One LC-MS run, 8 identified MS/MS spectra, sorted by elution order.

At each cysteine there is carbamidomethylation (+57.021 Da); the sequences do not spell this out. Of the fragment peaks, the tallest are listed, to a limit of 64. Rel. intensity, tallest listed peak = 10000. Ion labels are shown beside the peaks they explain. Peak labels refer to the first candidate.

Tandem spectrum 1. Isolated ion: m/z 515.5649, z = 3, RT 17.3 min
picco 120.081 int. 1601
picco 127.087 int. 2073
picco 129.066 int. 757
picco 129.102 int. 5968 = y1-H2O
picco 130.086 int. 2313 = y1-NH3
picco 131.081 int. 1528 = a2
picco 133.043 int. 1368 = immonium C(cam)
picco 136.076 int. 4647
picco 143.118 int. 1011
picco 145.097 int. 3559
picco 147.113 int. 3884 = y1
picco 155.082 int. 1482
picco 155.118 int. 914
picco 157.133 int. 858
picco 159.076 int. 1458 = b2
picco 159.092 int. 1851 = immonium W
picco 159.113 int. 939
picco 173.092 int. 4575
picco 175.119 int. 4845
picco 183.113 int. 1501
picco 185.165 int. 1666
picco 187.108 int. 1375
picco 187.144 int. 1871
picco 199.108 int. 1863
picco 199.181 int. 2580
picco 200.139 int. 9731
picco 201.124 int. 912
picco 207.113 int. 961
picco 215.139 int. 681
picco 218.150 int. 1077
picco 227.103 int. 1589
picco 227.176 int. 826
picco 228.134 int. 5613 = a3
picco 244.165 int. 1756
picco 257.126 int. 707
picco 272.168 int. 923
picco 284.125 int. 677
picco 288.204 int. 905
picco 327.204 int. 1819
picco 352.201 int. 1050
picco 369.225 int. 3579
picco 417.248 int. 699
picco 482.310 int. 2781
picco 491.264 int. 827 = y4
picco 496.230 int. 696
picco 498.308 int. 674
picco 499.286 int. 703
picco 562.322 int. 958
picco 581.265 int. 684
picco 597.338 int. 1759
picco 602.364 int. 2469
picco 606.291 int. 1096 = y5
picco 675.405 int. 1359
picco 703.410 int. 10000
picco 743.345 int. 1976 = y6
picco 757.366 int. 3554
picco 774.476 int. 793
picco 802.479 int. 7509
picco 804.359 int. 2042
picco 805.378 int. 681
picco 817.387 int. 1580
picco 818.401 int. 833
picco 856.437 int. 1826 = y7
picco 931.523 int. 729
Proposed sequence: TGPEGSCIHDGTWK (90%)
Precursor error: +0.2 ppm
Order not shown by the fragments: T1-G2, P3-C7, G11-W13
Further peaks fit a co-eluting peptide: TAVCDIPPR [z=2] - 173.092 = b2, 175.119 = y1, 369.225 = y3, 482.310 = y4, 597.338 = y5, 757.366 = y6

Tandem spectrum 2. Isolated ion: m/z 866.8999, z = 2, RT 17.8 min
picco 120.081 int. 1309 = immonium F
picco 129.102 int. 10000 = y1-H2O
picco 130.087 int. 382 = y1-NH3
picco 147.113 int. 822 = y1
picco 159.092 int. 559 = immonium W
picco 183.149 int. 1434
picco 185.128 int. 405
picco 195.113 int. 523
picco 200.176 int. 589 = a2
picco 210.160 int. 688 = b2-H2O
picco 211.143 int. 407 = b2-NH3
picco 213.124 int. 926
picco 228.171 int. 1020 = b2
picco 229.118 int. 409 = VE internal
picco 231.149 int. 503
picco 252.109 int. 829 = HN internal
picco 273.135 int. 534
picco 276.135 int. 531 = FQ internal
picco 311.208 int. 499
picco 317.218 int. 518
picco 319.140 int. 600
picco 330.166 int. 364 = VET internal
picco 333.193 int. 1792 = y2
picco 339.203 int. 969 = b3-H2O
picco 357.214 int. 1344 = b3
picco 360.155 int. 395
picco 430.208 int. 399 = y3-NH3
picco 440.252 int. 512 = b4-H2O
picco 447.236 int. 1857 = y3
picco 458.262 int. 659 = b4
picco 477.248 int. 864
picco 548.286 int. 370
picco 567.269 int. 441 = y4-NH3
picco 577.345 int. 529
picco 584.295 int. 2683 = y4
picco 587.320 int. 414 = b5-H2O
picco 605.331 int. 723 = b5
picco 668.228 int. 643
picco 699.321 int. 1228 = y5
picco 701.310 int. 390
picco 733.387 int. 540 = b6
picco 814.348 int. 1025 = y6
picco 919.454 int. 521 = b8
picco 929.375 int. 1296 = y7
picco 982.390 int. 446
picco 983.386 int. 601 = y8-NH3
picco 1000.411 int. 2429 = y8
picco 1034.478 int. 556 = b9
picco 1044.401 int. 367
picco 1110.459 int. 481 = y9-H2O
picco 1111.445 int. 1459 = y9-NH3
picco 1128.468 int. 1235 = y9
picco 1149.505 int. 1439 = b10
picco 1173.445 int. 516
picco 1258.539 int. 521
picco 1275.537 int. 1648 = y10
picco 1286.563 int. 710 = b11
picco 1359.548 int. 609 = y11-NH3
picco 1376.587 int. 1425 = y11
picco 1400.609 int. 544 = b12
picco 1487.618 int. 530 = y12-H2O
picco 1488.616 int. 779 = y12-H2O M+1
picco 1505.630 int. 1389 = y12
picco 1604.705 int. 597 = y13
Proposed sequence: KVETFQADDDHNWK (99%)
Precursor error: -0.0 ppm
Order not shown by the fragments: none

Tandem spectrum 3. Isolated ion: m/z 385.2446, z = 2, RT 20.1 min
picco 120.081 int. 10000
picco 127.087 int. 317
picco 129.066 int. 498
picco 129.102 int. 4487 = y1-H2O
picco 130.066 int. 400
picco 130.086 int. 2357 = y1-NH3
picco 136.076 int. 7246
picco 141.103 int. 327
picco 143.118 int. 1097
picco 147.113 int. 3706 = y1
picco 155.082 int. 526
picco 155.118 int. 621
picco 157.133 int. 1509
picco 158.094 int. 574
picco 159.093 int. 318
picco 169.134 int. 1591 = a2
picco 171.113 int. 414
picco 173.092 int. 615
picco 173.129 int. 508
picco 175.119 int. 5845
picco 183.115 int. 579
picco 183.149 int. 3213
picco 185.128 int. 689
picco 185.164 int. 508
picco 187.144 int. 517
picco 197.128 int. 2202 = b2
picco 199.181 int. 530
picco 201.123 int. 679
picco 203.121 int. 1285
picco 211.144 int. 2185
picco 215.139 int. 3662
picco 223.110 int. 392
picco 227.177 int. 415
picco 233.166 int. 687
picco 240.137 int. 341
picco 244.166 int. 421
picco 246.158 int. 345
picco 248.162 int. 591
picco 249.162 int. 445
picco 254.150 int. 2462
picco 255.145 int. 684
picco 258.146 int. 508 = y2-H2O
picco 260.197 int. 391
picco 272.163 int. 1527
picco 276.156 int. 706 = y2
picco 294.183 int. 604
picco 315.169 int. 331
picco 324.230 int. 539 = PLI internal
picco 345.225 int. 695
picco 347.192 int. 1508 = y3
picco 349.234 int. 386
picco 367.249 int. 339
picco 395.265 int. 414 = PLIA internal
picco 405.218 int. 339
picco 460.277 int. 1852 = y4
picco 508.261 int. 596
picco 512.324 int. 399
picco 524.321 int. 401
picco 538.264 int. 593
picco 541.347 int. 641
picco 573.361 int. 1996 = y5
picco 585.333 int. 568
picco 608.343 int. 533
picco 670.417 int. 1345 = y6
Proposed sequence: VPLIAEK (99%)
Precursor error: +0.1 ppm
Order not shown by the fragments: none

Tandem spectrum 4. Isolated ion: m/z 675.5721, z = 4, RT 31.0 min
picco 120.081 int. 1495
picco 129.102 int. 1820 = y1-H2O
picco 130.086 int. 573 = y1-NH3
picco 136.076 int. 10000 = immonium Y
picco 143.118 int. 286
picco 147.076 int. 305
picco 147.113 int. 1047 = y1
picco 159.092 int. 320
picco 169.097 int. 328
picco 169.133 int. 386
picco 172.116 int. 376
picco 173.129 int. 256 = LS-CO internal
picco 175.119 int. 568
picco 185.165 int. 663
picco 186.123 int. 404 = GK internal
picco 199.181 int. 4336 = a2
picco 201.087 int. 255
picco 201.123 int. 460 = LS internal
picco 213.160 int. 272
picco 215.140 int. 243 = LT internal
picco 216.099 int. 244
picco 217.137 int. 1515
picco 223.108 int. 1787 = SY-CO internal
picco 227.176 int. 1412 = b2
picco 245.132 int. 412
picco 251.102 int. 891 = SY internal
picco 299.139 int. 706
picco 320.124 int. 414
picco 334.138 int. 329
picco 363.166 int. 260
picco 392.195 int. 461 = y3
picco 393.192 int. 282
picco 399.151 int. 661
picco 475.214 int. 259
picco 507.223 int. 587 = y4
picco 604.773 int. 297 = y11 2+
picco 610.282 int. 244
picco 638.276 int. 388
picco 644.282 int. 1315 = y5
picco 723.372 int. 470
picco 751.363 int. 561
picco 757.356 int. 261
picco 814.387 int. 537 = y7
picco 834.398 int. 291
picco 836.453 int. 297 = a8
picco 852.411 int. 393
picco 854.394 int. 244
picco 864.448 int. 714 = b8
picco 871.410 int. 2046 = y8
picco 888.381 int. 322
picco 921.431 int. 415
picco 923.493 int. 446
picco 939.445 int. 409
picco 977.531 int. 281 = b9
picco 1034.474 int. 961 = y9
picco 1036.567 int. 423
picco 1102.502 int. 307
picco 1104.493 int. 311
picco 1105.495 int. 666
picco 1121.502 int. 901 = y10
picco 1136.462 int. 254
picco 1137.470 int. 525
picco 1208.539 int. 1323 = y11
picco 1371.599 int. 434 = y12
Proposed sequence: LLSSGKDYLTSYYSSYGGIHDNMK (99%)
Precursor error: +0.3 ppm
Order not shown by the fragments: S3-Y8, T10-Y12, G18-I19, N22-M23

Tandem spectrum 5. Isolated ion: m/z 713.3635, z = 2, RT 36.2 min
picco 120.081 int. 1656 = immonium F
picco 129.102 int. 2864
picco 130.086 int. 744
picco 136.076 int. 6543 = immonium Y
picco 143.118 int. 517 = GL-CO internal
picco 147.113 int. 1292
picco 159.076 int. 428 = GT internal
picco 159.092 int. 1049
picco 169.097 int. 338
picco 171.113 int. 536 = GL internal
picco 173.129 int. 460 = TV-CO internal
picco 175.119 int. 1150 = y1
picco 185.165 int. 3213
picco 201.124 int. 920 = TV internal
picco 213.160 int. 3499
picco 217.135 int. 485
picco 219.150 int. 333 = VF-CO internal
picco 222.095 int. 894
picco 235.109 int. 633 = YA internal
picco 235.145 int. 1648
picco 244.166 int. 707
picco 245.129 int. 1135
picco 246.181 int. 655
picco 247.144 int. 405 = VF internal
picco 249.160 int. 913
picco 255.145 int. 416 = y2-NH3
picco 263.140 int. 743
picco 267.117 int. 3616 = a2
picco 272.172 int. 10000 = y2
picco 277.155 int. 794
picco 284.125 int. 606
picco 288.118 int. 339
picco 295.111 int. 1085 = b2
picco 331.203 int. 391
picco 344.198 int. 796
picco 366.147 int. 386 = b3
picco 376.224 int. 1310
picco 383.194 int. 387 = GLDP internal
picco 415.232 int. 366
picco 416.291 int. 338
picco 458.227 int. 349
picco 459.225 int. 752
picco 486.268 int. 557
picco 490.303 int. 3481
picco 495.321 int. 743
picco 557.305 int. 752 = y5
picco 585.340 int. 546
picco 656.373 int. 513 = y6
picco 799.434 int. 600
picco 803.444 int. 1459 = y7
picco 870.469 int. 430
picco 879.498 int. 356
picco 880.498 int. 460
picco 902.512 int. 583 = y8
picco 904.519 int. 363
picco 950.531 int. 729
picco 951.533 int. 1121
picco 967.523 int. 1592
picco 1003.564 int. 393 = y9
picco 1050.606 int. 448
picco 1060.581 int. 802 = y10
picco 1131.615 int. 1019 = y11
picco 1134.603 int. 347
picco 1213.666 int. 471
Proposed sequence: MYAGTVFVGLDPR (99%)
Precursor error: +0.2 ppm
Order not shown by the fragments: M1-Y2, G9-D11

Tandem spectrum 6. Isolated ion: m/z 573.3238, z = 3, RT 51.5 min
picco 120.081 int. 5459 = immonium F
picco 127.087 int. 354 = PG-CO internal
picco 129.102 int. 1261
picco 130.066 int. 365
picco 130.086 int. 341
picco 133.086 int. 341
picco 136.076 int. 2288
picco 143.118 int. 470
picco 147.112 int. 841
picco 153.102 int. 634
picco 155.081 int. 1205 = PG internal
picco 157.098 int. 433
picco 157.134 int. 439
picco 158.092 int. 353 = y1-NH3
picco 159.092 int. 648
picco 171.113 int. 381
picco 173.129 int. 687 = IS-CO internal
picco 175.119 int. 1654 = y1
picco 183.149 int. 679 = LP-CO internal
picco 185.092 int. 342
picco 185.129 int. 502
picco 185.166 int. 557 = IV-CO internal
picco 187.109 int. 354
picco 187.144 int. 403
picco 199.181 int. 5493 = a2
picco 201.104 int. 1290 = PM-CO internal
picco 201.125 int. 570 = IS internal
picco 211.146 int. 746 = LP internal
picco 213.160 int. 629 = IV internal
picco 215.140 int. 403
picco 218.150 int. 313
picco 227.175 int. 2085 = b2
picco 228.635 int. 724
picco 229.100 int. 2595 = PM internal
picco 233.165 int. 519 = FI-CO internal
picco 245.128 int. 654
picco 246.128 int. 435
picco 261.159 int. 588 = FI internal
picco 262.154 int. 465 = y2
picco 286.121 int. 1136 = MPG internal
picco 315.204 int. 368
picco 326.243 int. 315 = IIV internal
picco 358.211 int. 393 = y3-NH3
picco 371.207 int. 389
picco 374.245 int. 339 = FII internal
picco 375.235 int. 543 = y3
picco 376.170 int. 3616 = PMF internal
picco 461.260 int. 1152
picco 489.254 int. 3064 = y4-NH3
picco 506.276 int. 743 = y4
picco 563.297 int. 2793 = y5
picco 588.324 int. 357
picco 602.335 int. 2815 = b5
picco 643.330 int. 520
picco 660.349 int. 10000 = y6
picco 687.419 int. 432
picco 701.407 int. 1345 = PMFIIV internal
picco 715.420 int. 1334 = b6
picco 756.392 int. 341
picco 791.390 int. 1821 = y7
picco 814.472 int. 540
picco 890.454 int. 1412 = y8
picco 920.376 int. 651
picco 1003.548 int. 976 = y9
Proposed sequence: LLPMFIIVMPGMISR (99%)
Precursor error: +0.2 ppm
Order not shown by the fragments: P3-F5

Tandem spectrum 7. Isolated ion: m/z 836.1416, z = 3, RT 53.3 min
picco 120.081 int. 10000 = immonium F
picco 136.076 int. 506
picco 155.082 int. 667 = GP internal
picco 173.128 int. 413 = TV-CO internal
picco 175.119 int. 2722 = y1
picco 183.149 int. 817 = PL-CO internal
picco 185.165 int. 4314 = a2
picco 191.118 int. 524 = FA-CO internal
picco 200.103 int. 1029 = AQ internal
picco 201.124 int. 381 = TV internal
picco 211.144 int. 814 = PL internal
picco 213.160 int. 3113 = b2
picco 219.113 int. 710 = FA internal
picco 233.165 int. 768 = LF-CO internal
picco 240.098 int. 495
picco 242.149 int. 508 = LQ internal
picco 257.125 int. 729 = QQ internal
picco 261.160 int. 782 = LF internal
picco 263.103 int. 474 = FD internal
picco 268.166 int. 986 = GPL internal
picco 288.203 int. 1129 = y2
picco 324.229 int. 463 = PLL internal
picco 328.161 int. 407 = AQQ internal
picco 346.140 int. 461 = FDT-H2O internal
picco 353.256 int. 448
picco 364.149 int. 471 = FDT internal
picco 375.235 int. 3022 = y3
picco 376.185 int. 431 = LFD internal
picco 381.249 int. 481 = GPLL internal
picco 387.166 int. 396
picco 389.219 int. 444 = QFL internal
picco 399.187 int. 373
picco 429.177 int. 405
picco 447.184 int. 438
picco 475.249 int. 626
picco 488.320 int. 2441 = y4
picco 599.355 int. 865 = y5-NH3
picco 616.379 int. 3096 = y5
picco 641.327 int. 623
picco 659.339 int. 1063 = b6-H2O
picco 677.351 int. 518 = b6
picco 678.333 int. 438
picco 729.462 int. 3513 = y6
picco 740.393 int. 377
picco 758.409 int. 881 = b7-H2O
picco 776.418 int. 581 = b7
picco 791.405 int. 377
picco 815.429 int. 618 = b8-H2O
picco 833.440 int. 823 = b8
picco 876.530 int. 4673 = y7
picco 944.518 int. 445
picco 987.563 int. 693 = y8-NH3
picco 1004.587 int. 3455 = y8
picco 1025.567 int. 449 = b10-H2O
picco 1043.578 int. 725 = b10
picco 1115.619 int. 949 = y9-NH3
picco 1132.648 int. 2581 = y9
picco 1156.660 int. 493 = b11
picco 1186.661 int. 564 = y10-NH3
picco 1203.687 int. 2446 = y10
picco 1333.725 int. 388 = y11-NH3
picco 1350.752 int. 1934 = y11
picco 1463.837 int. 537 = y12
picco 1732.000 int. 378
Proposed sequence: VLFDTTVGPLLFAQQFLQLSIR (99%)
Precursor error: +1.4 ppm
Order not shown by the fragments: V1-L2, F3-T6, P9-L10

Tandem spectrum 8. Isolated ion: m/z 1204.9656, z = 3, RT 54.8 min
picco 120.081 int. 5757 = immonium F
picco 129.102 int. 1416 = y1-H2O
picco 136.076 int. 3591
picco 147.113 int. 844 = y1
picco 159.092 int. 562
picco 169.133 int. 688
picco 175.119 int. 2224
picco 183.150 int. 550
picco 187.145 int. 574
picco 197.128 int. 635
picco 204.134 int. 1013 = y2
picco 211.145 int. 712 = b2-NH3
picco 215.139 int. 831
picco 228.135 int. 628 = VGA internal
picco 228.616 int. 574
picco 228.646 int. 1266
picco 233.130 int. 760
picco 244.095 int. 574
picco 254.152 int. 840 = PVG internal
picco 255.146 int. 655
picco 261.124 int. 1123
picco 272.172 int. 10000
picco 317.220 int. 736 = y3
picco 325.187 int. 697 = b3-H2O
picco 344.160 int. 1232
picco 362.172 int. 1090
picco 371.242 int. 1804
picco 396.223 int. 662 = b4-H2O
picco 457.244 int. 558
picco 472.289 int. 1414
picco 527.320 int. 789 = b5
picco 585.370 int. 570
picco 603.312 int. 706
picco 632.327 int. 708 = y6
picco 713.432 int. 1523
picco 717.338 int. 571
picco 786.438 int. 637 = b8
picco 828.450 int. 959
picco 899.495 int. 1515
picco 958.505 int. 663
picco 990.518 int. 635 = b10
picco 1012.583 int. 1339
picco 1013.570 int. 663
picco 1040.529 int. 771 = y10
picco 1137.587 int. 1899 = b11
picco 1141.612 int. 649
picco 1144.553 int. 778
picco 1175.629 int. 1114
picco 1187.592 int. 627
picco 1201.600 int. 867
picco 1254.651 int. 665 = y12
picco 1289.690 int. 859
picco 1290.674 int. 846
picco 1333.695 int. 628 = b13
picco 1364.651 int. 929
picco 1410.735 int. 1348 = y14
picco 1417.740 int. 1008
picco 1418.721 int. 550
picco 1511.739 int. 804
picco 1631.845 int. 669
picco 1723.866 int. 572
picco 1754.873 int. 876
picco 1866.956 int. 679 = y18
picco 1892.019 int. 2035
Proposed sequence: KVDAISTAFGFPVGAATLIDEVGVDVATHVAEDLGK (90%)
Precursor error: +0.7 ppm
Order not shown by the fragments: K1-I5, S6-A8, F9-G10, P12-V13, G14-L18, I19-V22, G23-V24, D25-V26, A27-V30, A31-D33

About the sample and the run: In terms of species, the sample is from Gallus gallus. The study asks how gut bacteria of laying hens use myo-inositol, using anaerobic enrichment cultures from ileal and caecal digesta of three hens grown in minimal medium without myo-inositol, with unlabelled myo-inositol or with 13C-labelled myo-inositol. Cultures were sampled over a 36 h time course for metaproteomics with protein stable-isotope probing and 13C-NMR metabolomics. Conditions of this sample: material: enrichment culture cell pellet from caecal digesta; treatment: 13C-labelled myo-inositol, 1 mM; dose: 1 mM; time: 8 hour incubation; medium: anaerobic minimal medium, 39 °C. Digestion was done with trypsin. Fragment spectra were generated by HCD and measured on Q Exactive HF.